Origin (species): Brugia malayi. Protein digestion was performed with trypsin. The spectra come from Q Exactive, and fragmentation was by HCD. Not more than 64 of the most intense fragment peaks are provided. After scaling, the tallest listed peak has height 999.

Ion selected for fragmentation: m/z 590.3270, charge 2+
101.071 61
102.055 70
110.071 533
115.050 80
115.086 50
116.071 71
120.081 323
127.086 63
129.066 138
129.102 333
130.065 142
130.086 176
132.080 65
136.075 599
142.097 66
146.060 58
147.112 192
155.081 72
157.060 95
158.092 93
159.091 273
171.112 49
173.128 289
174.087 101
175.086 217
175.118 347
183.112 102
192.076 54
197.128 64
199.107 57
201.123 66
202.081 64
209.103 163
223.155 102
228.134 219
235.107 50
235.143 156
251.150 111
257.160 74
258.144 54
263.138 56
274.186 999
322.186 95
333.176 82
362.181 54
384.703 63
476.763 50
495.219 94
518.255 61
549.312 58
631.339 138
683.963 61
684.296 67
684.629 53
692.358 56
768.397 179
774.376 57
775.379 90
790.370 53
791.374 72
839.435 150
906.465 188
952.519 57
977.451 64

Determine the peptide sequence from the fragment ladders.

At charge 2+, a precursor m/z of 590.3270 gives a neutral mass of 1178.639 Da.

The y ions, taken from the C-terminus, build up from water plus a proton (19.018):
y1 175.118: +156.100 = R
y2 274.186: +99.068 = V
y4 518.255: +244.069 = possibly D + E, or M(+15.99) + P
y5 631.339: +113.084 = L/I
y6 768.397: +137.058 = H
y7 839.435: +71.038 = A
y8 952.519: +113.084 = L/I
End of the y ladder to MH+: 227.13 = possibly A + R, or L/I + N, or Q + V

Starting from a proton (1.007), the b series reads from the N-terminus:
b(n) 129.066: +128.059 = possibly Q, or A + G
b(n) 228.134: +99.068 = V
b(n) 549.312: +321.178 = residues not identified by this step
b(n) 906.465: +357.153 = residues not identified by this step
Final b -> MH+ less water: 255.17 = possibly R + V

So far the sequence reads (128.059 Da)VLAHL(244.069 Da)VR, with masses in place of the unread parts. Read L as L or I.

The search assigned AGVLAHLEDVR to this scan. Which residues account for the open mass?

128.059 = AG (calculated 128.059)
244.069 = ED (calculated 244.070)
Peptide mass: 1178.641 Da (calculated).

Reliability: almost certain, 99%
Assignments: 274.186 -> y2, 110.071 -> immonium H, 175.118 -> y1, 228.134 -> b3, 906.465 -> b9, 768.397 -> y6, 839.435 -> y7, 631.339 -> y5, 129.066 -> b2, 322.186 -> int LAH, 495.219 -> int HLED, 158.092 -> y1-NH3, 257.160 -> y2-NH3, 102.055 -> immonium E, 384.703 -> y6²⁺, 518.255 -> y4, 101.071 -> a2, 549.312 -> b6, 952.519 -> y8, 476.763 -> y8²⁺